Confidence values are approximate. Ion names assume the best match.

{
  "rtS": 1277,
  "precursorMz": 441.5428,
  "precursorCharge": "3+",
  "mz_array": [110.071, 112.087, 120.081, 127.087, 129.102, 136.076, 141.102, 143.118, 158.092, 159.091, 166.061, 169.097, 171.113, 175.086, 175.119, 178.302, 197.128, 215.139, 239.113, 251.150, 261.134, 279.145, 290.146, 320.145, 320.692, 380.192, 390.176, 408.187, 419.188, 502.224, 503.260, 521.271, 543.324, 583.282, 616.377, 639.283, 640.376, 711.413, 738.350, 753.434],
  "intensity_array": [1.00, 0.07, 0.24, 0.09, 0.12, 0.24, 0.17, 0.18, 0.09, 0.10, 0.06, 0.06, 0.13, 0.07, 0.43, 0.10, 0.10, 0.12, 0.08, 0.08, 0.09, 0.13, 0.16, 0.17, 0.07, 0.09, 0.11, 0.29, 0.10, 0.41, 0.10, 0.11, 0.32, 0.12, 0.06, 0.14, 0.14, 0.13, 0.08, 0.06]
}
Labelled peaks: 110.071 H immonium | 175.119 y1 | 502.224 y4-CH4SO | 408.187 b3 | 290.146 y2 | 639.283 y5-CH4SO | 279.145 b2 | 390.176 b3-H2O | 521.271 b4 | 503.260 b4-H2O | 419.188 y3 | 380.192 a3 | 158.092 y1-NH3 | 251.150 a2 | 738.350 y6-CH4SO | 112.087 R-NH3 immonium
Candidate sequences:
1. [Formyl]-IHEIVHM[Oxidation]EDR: probable, 85%
2. none of these: outside chance, 15%
Modified residues: formylation on the N-terminus and oxidation on M7 | Theoretical neutral mass: 1321.6085 Da | Precursor mass error: -1.4 ppm | Share of listed intensity explained: 53% | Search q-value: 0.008 | Order not shown by the fragments: I1-H2, V5-M7

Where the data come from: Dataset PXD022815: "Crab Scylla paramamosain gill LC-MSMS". The biological source of the sample is Scylla paramamosain. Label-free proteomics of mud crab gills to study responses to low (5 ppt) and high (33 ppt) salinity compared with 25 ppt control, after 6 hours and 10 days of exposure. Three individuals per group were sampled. Proteins were digested with trypsin. Spectra were recorded on Orbitrap Fusion Lumos using HCD fragmentation.